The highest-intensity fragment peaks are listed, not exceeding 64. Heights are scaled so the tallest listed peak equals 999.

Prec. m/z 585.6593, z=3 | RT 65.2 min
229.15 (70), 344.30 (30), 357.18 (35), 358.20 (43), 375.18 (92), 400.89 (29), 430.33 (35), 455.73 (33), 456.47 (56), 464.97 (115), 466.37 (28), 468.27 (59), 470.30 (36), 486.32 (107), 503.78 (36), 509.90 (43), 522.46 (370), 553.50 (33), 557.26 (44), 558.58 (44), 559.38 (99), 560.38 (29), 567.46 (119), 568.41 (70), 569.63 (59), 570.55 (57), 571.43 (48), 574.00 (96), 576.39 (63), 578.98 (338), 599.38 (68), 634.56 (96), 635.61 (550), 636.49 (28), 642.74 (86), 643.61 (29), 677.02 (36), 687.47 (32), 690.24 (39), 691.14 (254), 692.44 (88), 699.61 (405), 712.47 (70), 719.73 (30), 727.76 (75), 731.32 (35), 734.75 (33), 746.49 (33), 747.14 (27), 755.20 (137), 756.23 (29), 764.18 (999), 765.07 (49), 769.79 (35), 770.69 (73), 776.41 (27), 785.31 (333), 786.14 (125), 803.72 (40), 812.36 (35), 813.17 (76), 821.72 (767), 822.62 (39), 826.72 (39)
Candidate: IDEQIIDQLKEAALR
Estimated confidence: very high
Intensity explained: 59% | Backbone bonds with an ion: 10 of 14 | Precursor neutral mass: 1753.956 Da
Fragment annotation:
229.15 70 b2
344.30 30 none
357.18 35 none
358.20 43 b3
375.18 92 none
400.89 29 none
430.33 35 y4
455.73 33 none
456.47 56 none
464.97 115 y8^2
466.37 28 none
468.27 59 none
470.30 36 none
486.32 107 b4
503.78 36 none
509.90 43 none
522.46 370 y9^2
553.50 33 none
557.26 44 none
558.58 44 none
559.38 99 y5
560.38 29 y5 iso1
567.46 119 none
568.41 70 none
569.63 59 none
570.55 57 none
571.43 48 none
574.00 96 none
576.39 63 none
578.98 338 y10^2
599.38 68 b5
634.56 96 none
635.61 550 y11^2
636.49 28 none
642.74 86 none
643.61 29 none
677.02 36 none
687.47 32 y6
690.24 39 none
691.14 254 none
692.44 88 none
699.61 405 y12^2
712.47 70 b6
719.73 30 none
727.76 75 none
731.32 35 none
734.75 33 none
746.49 33 none
747.14 27 none
755.20 137 y13-H2O^2
756.23 29 none
764.18 999 y13^2
765.07 49 none
769.79 35 none
770.69 73 none
776.41 27 none
785.31 333 none
786.14 125 none
803.72 40 none
812.36 35 none
813.17 76 none
821.72 767 y14^2
822.62 39 none
826.72 39 none

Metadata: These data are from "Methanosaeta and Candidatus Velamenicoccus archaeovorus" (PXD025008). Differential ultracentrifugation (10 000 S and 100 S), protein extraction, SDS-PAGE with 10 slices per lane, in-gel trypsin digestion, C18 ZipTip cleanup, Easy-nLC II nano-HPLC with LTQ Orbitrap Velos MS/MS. The digest was prepared with trypsin. Note that the data were acquired on LTQ Orbitrap Velos with CID fragmentation. The fragment scans are low resolution (about ±0.5 m/z).